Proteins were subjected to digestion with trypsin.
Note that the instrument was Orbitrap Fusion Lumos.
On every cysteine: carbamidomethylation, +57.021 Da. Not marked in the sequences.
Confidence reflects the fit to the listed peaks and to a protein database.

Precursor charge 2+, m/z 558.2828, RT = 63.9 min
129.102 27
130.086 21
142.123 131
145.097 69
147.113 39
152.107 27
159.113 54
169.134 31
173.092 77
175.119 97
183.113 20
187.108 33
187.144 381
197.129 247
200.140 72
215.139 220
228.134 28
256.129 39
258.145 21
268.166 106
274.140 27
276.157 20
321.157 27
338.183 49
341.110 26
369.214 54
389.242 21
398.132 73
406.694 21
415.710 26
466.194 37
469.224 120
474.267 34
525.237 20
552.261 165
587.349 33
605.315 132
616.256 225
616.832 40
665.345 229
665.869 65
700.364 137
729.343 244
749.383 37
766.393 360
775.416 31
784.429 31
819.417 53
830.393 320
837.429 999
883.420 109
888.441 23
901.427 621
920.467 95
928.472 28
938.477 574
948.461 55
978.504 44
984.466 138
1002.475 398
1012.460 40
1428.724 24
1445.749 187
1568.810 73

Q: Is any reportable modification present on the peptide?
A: Modified: yes (oxidation on M6).

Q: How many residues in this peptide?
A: It contains 9 residues.

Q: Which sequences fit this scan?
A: ITATLM[+15.9949]MYR, firm

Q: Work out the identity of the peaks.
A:
ion	m/z
y7-CH4SO	837.429
y7	901.427
y8-CH4SO	938.477
y8	1002.475
a2	187.144
y6-CH4SO	766.393
y6	830.393
b2-H2O	197.129
y5	729.343
y5-CH4SO	665.345
y4	616.256
b2	215.139
y4-CH4SO	552.261
y8-H2O	984.466
y3	469.224
y7-H2O	883.420
b3-H2O	268.166
y1	175.119
internal-TA	173.092
internal-TA-CO	145.097
b4-H2O	369.214
y2	338.183
internal-TAT-H2O	256.129
internal-TAT	274.140
y2-NH3	321.157
y6-H2O++	406.694

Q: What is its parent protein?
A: Uncharacterized protein (g.16097, A0A1B6G5A7, Cuerna arida), residues 98 to 106.

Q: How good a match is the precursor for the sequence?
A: The expected m/z is 558.2830, making the error -0.4 ppm.

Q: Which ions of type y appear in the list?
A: y1, y2, y3, y4, y5, y6, y7 and y8.

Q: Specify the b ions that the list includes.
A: b2.